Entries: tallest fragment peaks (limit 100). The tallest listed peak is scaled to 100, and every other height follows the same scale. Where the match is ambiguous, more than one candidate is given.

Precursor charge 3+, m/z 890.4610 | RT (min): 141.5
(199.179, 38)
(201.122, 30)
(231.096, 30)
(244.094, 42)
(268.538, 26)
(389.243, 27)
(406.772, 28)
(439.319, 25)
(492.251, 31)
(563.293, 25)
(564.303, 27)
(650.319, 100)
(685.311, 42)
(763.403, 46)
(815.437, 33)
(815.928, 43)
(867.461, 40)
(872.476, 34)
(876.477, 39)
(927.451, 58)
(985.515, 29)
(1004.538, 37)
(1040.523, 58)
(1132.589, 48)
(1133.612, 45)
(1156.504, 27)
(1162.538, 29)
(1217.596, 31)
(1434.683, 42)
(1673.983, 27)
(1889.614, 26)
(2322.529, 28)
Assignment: QDDVVQLELPVTEAQQLLSACLEK
Confidence: 0.98
Modified residues: none; Precursor error: -0.7 ppm; Bonds covered: 12 of 23; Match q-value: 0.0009; From protein: Dual E2 ubiquitin-conjugating enzyme/E3 ubiquitin-protein ligase BIRC6 (Birc6, A0A9J7GBH6); Protein positions: 168-191; Species: Cricetulus griseus; Neutral mass: 2668.361 Da; Residues the ladder does not order: Q1-D2, D3-Q6, L7-E8, P10-A14, L22-K24
Assigned peaks: 201.12 int. VT; 231.10 int. TE; 244.09 b2; 389.24 y3; 492.25 y4; 563.29 y5; 650.32 y6; 685.31 b6; 763.40 y7; 815.44 y15++; 876.48 y8; 927.45 b8; 1004.54 y9; 1040.52 b9; 1132.59 y10

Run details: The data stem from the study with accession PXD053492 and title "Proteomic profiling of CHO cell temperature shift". The sample originates from Cricetulus griseus. Sample conditions: strain: CHO-K1 (monoclonal antibody producing); material: cells; medium: SFM-II; treatment: 37 °C (no shift). Digestion was done with trypsin. Spectra from Orbitrap Eclipse, fragmentation method HCD.